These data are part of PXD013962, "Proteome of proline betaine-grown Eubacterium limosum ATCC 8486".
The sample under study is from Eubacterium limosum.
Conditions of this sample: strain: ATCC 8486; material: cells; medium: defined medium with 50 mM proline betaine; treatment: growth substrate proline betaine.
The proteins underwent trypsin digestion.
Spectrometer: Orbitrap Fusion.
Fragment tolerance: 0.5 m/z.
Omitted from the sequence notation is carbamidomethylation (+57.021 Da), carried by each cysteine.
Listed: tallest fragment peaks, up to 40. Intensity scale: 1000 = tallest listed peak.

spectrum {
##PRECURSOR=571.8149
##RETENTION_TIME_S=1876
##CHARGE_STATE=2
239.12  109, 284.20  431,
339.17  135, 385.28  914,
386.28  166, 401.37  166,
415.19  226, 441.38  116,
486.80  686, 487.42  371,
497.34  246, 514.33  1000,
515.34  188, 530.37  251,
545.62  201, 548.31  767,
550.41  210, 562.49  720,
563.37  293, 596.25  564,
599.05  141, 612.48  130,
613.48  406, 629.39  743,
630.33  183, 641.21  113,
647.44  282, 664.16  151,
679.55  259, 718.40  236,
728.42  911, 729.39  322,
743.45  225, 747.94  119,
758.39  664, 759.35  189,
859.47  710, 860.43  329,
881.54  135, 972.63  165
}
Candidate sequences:
1) GLLMDVEPLR (99%)
Modified residues: none
Formula: C50H87N13O15S
Theoretical neutral mass: 1141.6165 Da
Error: -1.1 ppm
Share of listed intensity explained: 67%
Cleavages seen: 6 of 9
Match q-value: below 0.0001
Marked peaks:
* 284.20 = b(3)
* 385.28 = y(3)
* 386.28 = y(3)+i
* 415.19 = b(4)
* 486.80 = y(8)²⁺
* 497.34 = y(4)-NH3
* 514.33 = y(4)
* 515.34 = y(4)+i
* 530.37 = b(5)
* 562.49 = parent-H2O²⁺
* 613.48 = y(5)
* 629.39 = b(6)
* 630.33 = b(6)+i
* 728.42 = y(6)
* 729.39 = y(6)+i
* 758.39 = b(7)
* 759.35 = b(7)+i
* 859.47 = y(7)
* 860.43 = y(7)+i
* 972.63 = y(8)